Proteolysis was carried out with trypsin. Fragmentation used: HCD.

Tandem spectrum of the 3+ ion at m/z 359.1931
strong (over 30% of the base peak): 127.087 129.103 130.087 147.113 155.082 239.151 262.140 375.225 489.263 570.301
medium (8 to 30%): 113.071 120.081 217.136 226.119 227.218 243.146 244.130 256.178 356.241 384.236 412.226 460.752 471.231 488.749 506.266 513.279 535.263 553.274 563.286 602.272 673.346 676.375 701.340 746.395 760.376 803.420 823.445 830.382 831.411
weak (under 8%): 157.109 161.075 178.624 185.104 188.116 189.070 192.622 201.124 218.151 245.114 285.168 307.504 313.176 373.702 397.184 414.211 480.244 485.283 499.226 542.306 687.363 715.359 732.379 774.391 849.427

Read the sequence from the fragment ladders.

The neutral mass calculated from the precursor m/z 359.1931 and charge 3+ is 1074.557 Da.

The y ions, taken from the C-terminus, build up from water plus a proton (19.018):
y1 147.113: +128.095 = K
y2 262.140: +115.027 = D
y3 375.225: +113.085 = L/I
y4 506.266: +131.041 = M
y5 563.286: +57.020 = G
End of the y ladder to MH+: 512.28 = residues left unassigned

b series from the N-terminal end, starting value H+ (1.007):
b2 256.178: +255.171 = a gap that could be R + V
b3 384.236: +128.058 = Q
b4 513.279: +129.043 = E
b5 570.301: +57.022 = G
b6 701.340: +131.039 = M
(MH+ - H2O) less the final b ion: 356.21 = residues left unassigned

Together the steps give <gap 255.171>QEGMLDK, with each open stretch written as its mass. L stands for leucine or isoleucine, which have the same mass.

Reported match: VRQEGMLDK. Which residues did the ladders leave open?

The gap of 255.171 is VR, calculated 255.170.
Whole peptide: calculated 1074.549 Da, measured 1074.557.

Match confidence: probable, 90%
Explained peaks: {"b2-NH3++": 120.081, "y1-H2O": 129.103, "y1-NH3": 130.087, "y1": 147.113, "int GM-CO": 161.075, "y3++": 188.116, "int GM": 189.070, "b3++": 192.622, "b2-NH3": 239.151, "y2-H2O": 244.130, "y2-NH3": 245.114, "b2": 256.178, "y2": 262.140, "int RQ": 285.168, "a3": 356.241, "y3": 375.225, "b3": 384.236, "int RQE": 414.211, "int RQEG": 471.231, "a4": 485.283, "y8++": 488.749, "y4": 506.266, "b4": 513.279, "a5": 542.306, "b5-NH3": 553.274, "y5": 563.286, "b5": 570.301, "a6": 673.346, "b6": 701.340}